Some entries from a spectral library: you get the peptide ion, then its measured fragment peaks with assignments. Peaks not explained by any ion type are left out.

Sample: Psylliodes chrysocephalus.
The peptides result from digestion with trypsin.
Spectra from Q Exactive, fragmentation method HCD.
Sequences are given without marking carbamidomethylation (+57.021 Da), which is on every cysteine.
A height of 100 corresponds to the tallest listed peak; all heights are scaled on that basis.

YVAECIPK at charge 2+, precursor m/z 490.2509
> 72.081 (10.0) (imm V)
> 84.045 (5.7) (imm E-H2O)
> 84.081 (4.5) (imm K-NH3)
> 86.097 (14.4) (imm L/I)
> 102.055 (1.2) (imm E)
> 129.102 (8.1) (y1-H2O)
> 130.086 (1.2) (y1-NH3)
> 133.043 (1.1) (imm C(cam))
> 136.076 (81.8) (imm Y)
> 147.114 (4.5) (y1)
> 226.155 (4.7) (y2-H2O)
> 235.144 (100.0) (a2)
> 244.165 (27.7) (y2)
> 263.139 (20.2) (b2)
> 357.251 (3.9) (y3)
> 361.117 (14.2) (int(AEC))
> 474.201 (2.6) (int(AECI))
> 517.280 (7.1) (y4)
> 646.320 (5.3) (y5)
> 717.360 (48.8) (y6)
> 816.427 (5.7) (y7)
Probability: 0.99

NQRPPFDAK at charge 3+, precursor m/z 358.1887
> 84.081 (26.5) (imm K-NH3)
> 87.056 (22.0) (a1)
> 129.102 (100.0) (y1-H2O)
> 147.112 (55.9) (y1)
> 218.150 (92.3) (y2)
> 333.176 (28.4) (y3)
> 337.681 (35.5) (y6^2)
> 415.735 (11.8) (y7^2)
> 471.251 (17.0) (y8-NH3^2)
> 479.755 (13.6) (y8^2)
> 480.248 (19.0) (y4)
> 577.295 (19.4) (y5)
Probability: 0.99

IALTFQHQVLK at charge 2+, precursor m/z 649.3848
> 110.071 (10.2) (imm H)
> 120.081 (13.7) (imm F)
> 129.102 (38.2) (y1-H2O)
> 130.086 (21.2) (y1-NH3)
> 147.113 (44.9) (y1)
> 157.133 (46.6) (a2)
> 185.128 (100.0) (b2)
> 185.165 (18.4) (int(VL-CO))
> 187.144 (9.6) (int(LT-CO))
> 197.129 (10.1) (int(LT-H2O))
> 213.159 (10.6) (int(VL))
> 215.139 (17.9) (int(LT))
> 228.133 (8.7) (int(QV))
> 260.197 (30.2) (y2)
> 268.165 (8.7) (int(ALT-H2O))
> 286.176 (11.4) (int(ALT))
> 298.212 (18.7) (b3)
> 359.265 (8.9) (y3)
> 381.251 (8.8) (b4-H2O)
> 399.262 (11.2) (b4)
> 450.258 (16.7) (y7^2)
> 487.321 (10.8) (y4)
> 500.782 (37.9) (y8^2)
> 557.325 (39.7) (y9^2)
> 592.843 (37.9) (y10^2)
> 624.385 (27.7) (y5)
> 752.443 (20.2) (y6)
> 899.509 (33.1) (y7)
> 1000.558 (49.2) (y8)
> 1113.641 (24.3) (y9)
> 1184.674 (11.2) (y10)
Probability: 0.99

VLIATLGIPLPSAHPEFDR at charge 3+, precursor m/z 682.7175
> 175.119 (11.1) (y1)
> 185.165 (25.2) (a2)
> 213.160 (46.3) (b2)
> 268.166 (18.1) (int(GIP))
> 272.160 (18.6) (int(TLG))
> 326.243 (19.4) (b3)
> 343.196 (14.8) (int(ATLG))
> 381.249 (9.5) (int(LGIP))
> 385.244 (9.8) (int(TLGI))
> 397.280 (5.0) (b4)
> 480.318 (11.7) (b5-H2O)
> 498.327 (5.0) (b5)
> 528.249 (100.0) (y9^2)
> 584.789 (6.6) (y10^2)
> 603.321 (5.6) (int(PLPSAH))
> 633.317 (65.3) (y11^2)
> 663.310 (25.6) (y5)
> 689.861 (5.9) (y12^2)
> 718.370 (8.0) (y13^2)
> 800.366 (9.2) (y6)
> 1055.491 (55.6) (y9)
> 1168.577 (5.7) (y10)
> 1265.626 (56.4) (y11)
Probability: 0.99